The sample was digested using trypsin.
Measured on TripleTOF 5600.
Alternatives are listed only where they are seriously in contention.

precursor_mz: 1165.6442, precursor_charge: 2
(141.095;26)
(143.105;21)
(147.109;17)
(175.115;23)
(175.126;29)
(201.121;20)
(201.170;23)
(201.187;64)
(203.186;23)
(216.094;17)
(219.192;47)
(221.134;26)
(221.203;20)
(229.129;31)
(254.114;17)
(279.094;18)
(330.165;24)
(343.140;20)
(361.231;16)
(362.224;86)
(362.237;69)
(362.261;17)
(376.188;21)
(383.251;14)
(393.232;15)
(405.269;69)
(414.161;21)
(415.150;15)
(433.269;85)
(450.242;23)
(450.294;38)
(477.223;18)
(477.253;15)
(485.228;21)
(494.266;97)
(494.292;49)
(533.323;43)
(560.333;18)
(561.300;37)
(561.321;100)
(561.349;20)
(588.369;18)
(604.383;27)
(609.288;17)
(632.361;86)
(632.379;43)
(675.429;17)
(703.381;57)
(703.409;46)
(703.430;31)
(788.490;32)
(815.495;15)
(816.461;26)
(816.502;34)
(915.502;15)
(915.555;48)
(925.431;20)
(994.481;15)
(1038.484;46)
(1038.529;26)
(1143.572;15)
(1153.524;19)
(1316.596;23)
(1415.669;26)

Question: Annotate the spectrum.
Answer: y1 +R 175.115, y3 +FA 393.232, y4 +T 494.266, y5 +D 609.288, y8 +TNT 925.431, y9 +I 1038.529, y10 +D 1153.524, y11 +Y 1316.596, y12 +V 1415.669, b1 +(itraq8)-G 362.237, b2 +A 433.269, b3 +Q 561.321, b4 +A 632.361, b5 +A 703.409, b6 +I 816.502, b7 +V 915.555, y2-NH3 229.129, y4-NH3 477.253, a2 405.269, a3 533.323, a6 788.490, int. DIT 330.165

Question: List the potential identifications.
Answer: (itraq8)-GAQAAIVVYDITNTDTFAR
How sure: 0.99